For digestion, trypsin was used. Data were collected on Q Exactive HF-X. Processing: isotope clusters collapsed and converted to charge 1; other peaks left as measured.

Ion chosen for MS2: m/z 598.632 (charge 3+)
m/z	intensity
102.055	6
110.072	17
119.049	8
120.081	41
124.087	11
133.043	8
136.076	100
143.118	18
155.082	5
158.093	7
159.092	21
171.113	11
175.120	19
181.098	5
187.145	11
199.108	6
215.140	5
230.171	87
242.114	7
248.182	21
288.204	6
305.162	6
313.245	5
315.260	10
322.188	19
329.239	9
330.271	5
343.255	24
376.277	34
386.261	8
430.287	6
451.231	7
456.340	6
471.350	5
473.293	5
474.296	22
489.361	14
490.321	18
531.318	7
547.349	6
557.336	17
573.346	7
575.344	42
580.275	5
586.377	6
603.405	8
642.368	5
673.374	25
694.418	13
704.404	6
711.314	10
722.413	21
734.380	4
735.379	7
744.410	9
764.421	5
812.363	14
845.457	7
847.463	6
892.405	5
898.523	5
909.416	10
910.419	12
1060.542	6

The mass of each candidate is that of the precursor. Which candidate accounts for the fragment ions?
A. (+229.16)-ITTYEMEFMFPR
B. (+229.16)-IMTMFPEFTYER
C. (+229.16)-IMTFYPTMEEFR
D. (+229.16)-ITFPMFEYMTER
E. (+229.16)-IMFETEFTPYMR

Option C.

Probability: 0.99
Explained peaks:
y1	175.120
y2	322.188
y3	451.231
y4	580.275
y5	711.314
y6	812.363
y7	909.416
b1	343.255
b2	474.296
b3	575.344
b4	722.413
y1-17	158.093
y2-17	305.162
b3-18	557.336
b4-18	704.404
a1	315.260
a3	547.349
a4	694.418
PT-28 internal	171.113
PT-18 internal	181.098
PT internal	199.108
immonium E	102.055
immonium F	120.081
immonium Y	136.076
cleaved tag	230.171
y7+i	910.419